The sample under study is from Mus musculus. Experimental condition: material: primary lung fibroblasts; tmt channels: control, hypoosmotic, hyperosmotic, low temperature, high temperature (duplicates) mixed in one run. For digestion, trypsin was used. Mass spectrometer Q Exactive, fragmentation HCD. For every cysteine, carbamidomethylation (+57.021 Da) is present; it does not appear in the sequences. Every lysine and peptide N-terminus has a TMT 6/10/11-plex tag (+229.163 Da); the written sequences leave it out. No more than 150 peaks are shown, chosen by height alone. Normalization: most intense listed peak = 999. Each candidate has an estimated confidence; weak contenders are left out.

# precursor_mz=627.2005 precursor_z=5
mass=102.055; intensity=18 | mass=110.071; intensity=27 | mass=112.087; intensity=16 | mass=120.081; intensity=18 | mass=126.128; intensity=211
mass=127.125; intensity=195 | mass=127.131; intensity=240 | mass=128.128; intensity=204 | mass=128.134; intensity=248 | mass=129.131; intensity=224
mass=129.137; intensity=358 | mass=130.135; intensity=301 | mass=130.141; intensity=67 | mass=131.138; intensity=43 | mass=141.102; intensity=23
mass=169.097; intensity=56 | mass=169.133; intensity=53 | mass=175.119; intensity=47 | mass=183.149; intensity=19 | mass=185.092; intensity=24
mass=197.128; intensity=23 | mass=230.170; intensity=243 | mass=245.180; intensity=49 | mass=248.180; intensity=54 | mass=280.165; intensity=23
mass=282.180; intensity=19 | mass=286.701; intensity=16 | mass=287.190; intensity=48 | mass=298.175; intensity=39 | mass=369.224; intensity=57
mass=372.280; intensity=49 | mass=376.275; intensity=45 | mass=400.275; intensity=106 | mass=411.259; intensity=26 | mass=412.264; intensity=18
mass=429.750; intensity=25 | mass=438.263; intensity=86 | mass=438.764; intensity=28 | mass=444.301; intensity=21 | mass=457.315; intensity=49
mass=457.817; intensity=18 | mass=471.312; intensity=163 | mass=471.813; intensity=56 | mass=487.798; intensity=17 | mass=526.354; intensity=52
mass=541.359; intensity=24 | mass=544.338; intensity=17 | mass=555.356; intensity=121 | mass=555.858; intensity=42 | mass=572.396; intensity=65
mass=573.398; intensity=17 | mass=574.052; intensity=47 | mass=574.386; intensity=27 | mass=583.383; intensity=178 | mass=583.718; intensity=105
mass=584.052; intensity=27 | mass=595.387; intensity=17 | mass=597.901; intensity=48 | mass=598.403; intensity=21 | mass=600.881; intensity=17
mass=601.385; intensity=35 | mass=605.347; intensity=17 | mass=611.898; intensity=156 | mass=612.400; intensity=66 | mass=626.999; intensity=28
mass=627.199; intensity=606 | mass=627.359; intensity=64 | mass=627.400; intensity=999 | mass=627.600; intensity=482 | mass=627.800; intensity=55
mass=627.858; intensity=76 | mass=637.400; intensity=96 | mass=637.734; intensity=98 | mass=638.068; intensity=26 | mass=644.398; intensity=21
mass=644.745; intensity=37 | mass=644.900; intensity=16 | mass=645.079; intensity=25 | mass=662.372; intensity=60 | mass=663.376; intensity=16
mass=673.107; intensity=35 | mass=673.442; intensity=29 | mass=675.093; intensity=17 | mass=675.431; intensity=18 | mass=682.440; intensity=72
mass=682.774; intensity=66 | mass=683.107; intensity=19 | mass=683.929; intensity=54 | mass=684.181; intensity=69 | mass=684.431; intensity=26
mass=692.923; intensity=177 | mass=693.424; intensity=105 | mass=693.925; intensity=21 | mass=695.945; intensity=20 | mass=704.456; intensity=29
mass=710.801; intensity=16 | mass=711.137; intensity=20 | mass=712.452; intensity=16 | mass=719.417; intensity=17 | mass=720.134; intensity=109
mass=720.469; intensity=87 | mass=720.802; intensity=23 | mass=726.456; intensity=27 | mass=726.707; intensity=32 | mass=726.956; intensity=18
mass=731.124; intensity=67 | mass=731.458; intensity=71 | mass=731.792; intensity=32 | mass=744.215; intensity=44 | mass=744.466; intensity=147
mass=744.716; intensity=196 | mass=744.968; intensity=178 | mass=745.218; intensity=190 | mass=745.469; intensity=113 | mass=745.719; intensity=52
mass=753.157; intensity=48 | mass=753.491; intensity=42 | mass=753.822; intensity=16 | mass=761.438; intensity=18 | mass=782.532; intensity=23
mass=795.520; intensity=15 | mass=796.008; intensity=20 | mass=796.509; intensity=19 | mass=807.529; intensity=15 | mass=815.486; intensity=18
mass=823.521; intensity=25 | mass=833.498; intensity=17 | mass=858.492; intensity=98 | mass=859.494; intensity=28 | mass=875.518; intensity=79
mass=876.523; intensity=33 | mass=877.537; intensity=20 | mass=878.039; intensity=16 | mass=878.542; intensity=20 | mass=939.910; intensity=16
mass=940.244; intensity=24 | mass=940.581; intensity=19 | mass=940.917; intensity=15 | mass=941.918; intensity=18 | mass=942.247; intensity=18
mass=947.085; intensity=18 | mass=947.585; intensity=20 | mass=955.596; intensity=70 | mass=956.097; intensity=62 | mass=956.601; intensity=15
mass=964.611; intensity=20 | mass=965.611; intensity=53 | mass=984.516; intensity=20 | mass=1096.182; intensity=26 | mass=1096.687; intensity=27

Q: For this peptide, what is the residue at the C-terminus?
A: It is arginine (R).

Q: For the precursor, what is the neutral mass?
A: The expression (m/z − 1.00728) × 5 evaluates to 3130.966 Da.

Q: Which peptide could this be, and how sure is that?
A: GLPSKPALPAKPSLLVPVGPRPPR
Chance of being right: 0.99
Next best: -

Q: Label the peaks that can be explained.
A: 627.400 is precursor^5 M+1 | 627.199 is precursor^5 | 627.600 is precursor^5 M+2 | 129.137 is tag reporter | 130.135 is tag reporter | 128.134 is tag reporter | 230.170 is cleaved tag | 127.131 is tag reporter | 129.131 is tag reporter | 126.128 is tag reporter | 128.128 is tag reporter | 127.125 is tag reporter | 583.383 is b11+++ | 692.923 is y13++ | 471.312 is b5++ | 611.898 is b8++ | 555.356 is b7++ | 720.134 is b15+++ | 400.275 is b2 | 693.424 is y13++ M+1 | 583.718 is b11+++ M+1 | 637.734 is y16+++ M+1 | 858.492 is y8-NH3 | 637.400 is y16+++ | 720.469 is b15+++ M+1 | 438.263 is y8++ | 875.518 is y8 | 682.440 is b14+++ | 731.458 is y19+++ M+1 | 955.596 is y16++ | 731.124 is y19+++ | 130.141 is tag reporter | 612.400 is b8++ M+1 | 682.774 is b14+++ M+1 | 956.097 is y16++ M+1 | 662.372 is y6-NH3 | 369.224 is y3 | 471.813 is b5++ M+1 | 169.097 is int. PA | 627.800 is precursor^5 M+3 | 169.133 is int. VP-CO | 526.354 is int. KPA | 372.280 is a2 | 287.190 is b1 | 753.157 is b16+++ | 175.119 is y1 | 131.138 is tag reporter | 753.491 is b16+++ M+1 | 555.858 is b7++ M+1 | 298.175 is int. LPS | 644.745 is b13+++ | 876.523 is y8 M+1 | 731.792 is y19+++ M+2 | 438.764 is y8++ M+1 | 859.494 is y8-NH3 M+1 | 1096.687 is y19++ M+1 | 584.052 is b11+++ M+2 | 638.068 is y16+++ M+2 | 411.259 is int. PSLL | 1096.182 is y19++ | 429.750 is y8-NH3++ | 645.079 is b13+++ M+1 | 823.521 is int. PSKPAL | 185.092 is int. PS | 280.165 is int. LPS-H2O | 720.802 is b15+++ M+2 | 141.102 is int. PA-CO | 197.128 is int. VP | 644.398 is y12++ | 693.925 is y13++ M+2 | 695.945 is b10++ | 947.585 is y16-NH3++ M+1 | 282.180 is int. PAL | 683.107 is b14+++ M+2 | 675.431 is y17+++ M+1 | 947.085 is y16-NH3++ | 761.438 is y7-NH3 | 605.347 is y5-NH3 | 600.881 is y11++ | 675.093 is y17+++ | 544.338 is y10++ | 487.798 is y9++ | 112.087 is immonium R-NH3 | 663.376 is y6-NH3 M+1 | 753.822 is b16+++ M+2 | 644.900 is y12++ M+1 | 956.601 is y16++ M+2 | 807.529 is int. PALPAK

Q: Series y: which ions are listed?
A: y1, y3, y8, y9, y10, y11, y12, y13, y16, y17 and y19.

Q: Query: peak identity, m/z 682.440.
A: Peak m/z 682.440 -> b14+++: the first 14 residues (GLPSKPALPAKPSL), charge 3+.